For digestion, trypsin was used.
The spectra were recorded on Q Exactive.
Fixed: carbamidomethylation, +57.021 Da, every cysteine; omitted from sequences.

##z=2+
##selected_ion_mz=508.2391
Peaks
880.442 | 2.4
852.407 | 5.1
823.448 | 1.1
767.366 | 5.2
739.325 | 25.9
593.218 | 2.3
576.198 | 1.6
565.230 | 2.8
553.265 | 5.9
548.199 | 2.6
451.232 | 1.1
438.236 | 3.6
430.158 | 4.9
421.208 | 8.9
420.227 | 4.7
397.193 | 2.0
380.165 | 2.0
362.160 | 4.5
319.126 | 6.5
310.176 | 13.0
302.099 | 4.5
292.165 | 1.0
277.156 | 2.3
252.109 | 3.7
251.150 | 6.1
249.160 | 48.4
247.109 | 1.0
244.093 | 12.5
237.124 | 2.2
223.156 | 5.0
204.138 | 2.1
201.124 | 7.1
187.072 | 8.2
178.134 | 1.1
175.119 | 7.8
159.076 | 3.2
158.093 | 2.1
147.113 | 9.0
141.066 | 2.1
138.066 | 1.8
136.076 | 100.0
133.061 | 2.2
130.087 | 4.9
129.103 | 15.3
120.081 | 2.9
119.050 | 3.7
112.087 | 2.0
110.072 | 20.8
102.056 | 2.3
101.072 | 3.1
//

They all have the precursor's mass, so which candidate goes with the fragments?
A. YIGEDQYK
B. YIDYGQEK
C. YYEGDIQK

Choice A, YIGEDQYK. Series b and y, matched ions: 7 for A, 4 for B and 2 for C.

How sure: 0.99
Fragment matches:
- Y immonium, 136.076
- a(2), 249.160
- y(6), 739.325
- y(1)-18, 129.103
- y(2), 310.176
- internal DQ, 244.093
- y(1), 147.113
- y(3)-17, 421.208
- internal GE, 187.072
- y(4), 553.265
- y(7), 852.407
- internal GEDQ, 430.158
- y(1)-17, 130.087
- y(3)-18, 420.227
- internal GED, 302.099
- y(3), 438.236
- internal GE-28, 159.076
- Q immonium, 101.072
- b(2), 277.156
- E immonium, 102.056
- y(2)-18, 292.165